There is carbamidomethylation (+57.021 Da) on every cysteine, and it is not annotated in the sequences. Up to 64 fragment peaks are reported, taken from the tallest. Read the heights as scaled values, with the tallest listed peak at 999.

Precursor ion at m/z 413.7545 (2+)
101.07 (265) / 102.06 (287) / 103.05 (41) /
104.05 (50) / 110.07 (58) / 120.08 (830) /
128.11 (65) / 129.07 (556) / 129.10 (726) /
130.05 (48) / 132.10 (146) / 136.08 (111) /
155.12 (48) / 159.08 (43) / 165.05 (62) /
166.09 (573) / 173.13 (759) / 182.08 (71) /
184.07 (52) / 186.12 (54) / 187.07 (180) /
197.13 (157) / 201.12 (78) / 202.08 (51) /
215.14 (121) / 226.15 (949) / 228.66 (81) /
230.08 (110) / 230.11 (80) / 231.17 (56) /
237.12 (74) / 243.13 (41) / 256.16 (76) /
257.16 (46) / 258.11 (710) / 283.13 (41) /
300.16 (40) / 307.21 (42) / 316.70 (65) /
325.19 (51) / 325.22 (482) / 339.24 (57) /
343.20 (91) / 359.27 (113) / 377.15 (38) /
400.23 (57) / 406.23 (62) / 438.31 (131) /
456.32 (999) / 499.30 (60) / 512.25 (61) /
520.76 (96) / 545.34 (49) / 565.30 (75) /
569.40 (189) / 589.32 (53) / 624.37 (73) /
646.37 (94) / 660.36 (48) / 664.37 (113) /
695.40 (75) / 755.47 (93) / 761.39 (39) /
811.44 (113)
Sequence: AGEIPKVL, 99%
Calculated monoisotopic mass: 825.4960 Da
Bonds covered: 7 of 7
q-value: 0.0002
Precursor neutral mass: 825.494 Da
Matched peaks: 101.07 [a2], 102.06 [E immonium], 129.07 [b2], 132.10 [y1], 228.66 [y4++], 230.11 [a3], 231.17 [y2], 258.11 [b3], 300.16 [internal GEI], 325.22 [internal PKV], 339.24 [internal IPK], 359.27 [y3], 438.31 [y4-H2O], 456.32 [y4], 569.40 [y5], 695.40 [b7], 755.47 [y7]

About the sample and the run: Derived from Homo sapiens. Sarkosyl-insoluble filaments were extracted from cortex of individuals with FTLD-TDP Type C and analysed by chymotryptic peptide mass spectrometry. The aim was to identify the proteins that make up the filaments, including ANXA11 together with TDP-43. Runs are STAGE-tip peptide fractions from two individuals. Sample conditions: material: prefrontal cortex, sarkosyl-insoluble filament extract; clinical group: FTLD-TDP type C; extract: sarkosyl-insoluble, chymotrypsin digest; fraction: 4. Proteins were cut into peptides with chymotrypsin. The spectra come from Q Exactive Plus, and fragmentation was by HCD.